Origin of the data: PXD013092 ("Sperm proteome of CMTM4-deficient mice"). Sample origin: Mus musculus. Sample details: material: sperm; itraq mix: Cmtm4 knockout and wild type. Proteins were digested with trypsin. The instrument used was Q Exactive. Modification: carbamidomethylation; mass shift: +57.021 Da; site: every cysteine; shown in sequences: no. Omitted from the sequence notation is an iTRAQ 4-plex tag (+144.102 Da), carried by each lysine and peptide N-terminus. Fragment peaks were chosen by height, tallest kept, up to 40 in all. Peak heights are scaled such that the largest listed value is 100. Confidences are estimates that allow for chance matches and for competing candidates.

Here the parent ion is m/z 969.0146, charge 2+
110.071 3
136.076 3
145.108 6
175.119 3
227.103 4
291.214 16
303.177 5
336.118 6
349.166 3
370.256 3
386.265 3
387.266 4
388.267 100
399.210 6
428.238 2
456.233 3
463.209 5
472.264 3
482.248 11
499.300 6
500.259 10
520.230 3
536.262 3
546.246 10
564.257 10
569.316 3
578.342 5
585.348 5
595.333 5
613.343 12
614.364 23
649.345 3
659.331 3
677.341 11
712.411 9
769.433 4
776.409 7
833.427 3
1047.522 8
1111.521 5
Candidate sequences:
1. GM(ox)NTLVGYDLVPEPK, probability 99%
Modifications: oxidation on M2 | Calculated mass: 1936.0219 Da | Precursor mass error: -3.8 ppm | Cleavages seen: 10 of 14 | Taxon: Mus musculus | Measured neutral mass: 1936.015 Da | Stretches of unproven order: G1-M2, Y8-D9, L10-V11, P12-E13
Assignments:
- 291.214: y1
- 388.267: y2
- 614.364: y4
- 349.166: b2
- 463.209: b3
- 564.257: b4
- 677.341: b5
- 776.409: b6
- 833.427: b7
- 1111.521: b9
- 370.256: y2-H2O
- 499.300: y3-H2O
- 399.210: b3-CH4SO
- 500.259: b4-CH4SO
- 546.246: b4-H2O
- 613.343: b5-CH4SO
- 659.331: b5-H2O
- 712.411: b6-CH4SO
- 769.433: b7-CH4SO
- 1047.522: b9-CH4SO
- 536.262: a4
- 649.345: a5
- 227.103: int(PE)
- 336.118: int(GYD)
- 136.076: immonium Y
- 145.108: whole tag